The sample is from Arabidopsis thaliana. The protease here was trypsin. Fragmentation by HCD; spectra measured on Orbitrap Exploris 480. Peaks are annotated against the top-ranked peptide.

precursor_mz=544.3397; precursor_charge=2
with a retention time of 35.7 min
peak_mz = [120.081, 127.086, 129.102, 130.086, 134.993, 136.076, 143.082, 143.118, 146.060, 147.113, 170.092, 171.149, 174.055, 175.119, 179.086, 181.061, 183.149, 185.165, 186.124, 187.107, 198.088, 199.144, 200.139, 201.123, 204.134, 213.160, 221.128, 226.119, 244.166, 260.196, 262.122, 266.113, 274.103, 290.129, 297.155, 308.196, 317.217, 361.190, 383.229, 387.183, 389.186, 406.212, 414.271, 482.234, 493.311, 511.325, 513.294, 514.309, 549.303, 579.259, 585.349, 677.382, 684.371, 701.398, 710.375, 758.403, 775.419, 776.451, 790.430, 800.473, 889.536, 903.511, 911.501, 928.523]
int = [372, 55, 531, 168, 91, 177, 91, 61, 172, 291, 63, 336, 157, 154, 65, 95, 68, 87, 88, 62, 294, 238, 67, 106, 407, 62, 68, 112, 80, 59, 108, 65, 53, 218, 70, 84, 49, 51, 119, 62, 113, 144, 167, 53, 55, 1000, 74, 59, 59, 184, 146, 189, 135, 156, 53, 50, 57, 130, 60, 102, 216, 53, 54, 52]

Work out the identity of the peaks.
y1-H2O: 129.102
y1-NH3: 130.086
y1: 147.113
a2: 171.149
b2: 199.144
y7: 677.382
y8: 776.451
y9: 889.536

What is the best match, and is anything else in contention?
VVLVSSVGVTK
Est. probability: 99%

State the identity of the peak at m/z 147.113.
Ion y1 is the peak at m/z 147.113: the last residue (K), charge 1+.

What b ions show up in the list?
b2.

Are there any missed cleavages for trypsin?
Zero missed sites.

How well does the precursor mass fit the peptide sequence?
A theoretical m/z of 544.3397 puts the error at 0.0 ppm.